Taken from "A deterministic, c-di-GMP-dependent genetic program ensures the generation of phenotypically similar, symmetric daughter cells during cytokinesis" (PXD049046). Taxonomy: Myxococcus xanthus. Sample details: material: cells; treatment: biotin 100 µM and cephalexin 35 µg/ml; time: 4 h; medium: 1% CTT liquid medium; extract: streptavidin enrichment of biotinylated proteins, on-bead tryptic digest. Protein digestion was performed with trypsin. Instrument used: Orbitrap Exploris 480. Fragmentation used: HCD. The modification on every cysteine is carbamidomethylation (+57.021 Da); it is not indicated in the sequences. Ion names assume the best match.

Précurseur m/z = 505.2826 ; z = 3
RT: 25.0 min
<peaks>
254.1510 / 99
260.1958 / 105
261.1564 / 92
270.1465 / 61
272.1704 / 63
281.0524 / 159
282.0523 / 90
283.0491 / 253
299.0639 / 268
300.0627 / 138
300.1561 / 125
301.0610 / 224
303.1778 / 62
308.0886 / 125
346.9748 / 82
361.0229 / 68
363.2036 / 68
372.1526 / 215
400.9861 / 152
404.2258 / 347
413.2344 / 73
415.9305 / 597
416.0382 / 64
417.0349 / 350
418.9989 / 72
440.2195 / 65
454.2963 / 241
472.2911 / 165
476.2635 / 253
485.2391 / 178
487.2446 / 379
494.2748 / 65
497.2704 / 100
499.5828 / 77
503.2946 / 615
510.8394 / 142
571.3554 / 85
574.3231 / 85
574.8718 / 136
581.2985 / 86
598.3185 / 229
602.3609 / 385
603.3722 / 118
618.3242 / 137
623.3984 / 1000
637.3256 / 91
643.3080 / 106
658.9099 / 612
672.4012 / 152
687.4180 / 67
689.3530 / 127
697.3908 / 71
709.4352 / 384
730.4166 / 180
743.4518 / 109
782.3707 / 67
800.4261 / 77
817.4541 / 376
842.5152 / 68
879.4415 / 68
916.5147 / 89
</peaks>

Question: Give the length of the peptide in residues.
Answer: 14 residues long.

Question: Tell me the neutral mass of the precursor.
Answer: The value is 1512.826 Da, the product of (m/z − 1.00728) and 3.

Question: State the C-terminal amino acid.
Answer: Residue: arginine (R).

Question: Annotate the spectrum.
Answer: 303.1778 = y2, 404.2258 = y3, 503.2946 = y4, 602.3609 = y5, 730.4166 = y6, 817.4541 = y7, 916.5147 = y8, 372.1526 = b4, 485.2391 = b5, 598.3185 = b6, 697.3908 = b7, 800.4261 = y7-NH3, 581.2985 = b6-NH3, 300.1561 = internal DAI

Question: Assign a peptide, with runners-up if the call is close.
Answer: NADAILVSQVVTQR [confident, 99%]

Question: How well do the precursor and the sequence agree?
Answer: The calculated m/z equals 505.2826; accordingly, the error equals 0.0 ppm.

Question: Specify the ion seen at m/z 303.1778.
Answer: The annotation at m/z 303.1778 is y2, which stands for the last 2 residues (QR), charge 1+.